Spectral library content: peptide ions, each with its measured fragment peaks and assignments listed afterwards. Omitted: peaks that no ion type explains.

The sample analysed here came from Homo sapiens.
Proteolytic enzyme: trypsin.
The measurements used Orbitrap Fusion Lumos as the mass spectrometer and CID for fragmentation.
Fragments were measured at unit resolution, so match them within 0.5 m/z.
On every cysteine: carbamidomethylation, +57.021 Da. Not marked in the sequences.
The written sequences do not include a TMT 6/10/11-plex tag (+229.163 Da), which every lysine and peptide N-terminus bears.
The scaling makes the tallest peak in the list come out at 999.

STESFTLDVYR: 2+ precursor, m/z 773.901
-----
289.15   17 [a1]
317.21   38 [b1]
321.10   59 [y2-NH3]
338.13   16 [y2]
390.20   18 [a2]
418.27   37 [b2]
420.20   20 [y3-NH3]
437.21   544 [y3]
519.31   41 [a3]
535.23   24 [y4-NH3]
547.16   176 [b3]
552.31   37 [y4]
616.31   18 [b4-H2O]
634.30   75 [b4]
665.38   28 [y5]
763.35   36 [b5-H2O]
764.92   204 [precursor-H2O²⁺]
766.37   36 [y6]
781.38   83 [b5]
864.39   45 [b6-H2O]
882.41   88 [b6]
913.50   50 [y7]
977.49   46 [b7-H2O]
995.55   60 [b7]
1000.47   217 [y8]
1001.50   24 [y8 iso1]
1092.55   32 [b8-H2O]
1110.52   999 [b8]
1129.54   69 [y9]
1209.61   159 [b9]
1230.57   109 [y10]
1344.64   21 [a10]
1372.67   103 [b10]
-----
Probability correct: 99%